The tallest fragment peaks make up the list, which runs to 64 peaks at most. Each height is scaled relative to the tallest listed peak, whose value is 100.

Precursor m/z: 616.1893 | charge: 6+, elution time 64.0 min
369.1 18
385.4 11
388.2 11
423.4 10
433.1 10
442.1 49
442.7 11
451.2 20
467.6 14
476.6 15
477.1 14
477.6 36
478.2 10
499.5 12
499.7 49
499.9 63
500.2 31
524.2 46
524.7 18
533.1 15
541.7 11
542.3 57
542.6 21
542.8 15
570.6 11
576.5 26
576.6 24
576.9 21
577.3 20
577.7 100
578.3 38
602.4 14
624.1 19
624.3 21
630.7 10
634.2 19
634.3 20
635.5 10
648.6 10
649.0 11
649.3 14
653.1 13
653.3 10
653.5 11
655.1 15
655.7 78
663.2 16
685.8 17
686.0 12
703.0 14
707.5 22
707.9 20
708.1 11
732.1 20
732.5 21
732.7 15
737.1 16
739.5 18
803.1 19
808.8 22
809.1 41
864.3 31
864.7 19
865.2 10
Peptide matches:
#1 (tmtpro)-N(deam)GFIQSLK(tmtpro)DDPSQSANLLAEAK(tmtpro)K(tmtpro) - very likely
Modifications: a TMTpro tag on the N-terminus, deamidation on N1, a TMTpro tag on K8, a TMTpro tag on K22 and a TMTpro tag on K23; Explained intensity: 13%; Backbone bonds with an ion: 5 of 22; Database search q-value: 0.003; Precursor neutral mass: 3691.092 Da
Matched peaks: y(1) 451.2 | b(2) 477.1 | y(4)++ 542.3 | b(3) 624.3 | y(13)+++ 655.7

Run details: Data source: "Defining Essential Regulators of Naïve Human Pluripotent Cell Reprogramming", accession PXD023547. organism=Homo sapiens. Protease used: trypsin. How were the spectra acquired? On Orbitrap Fusion Lumos, using CID. MS2 resolution: low (0.5 m/z tolerance).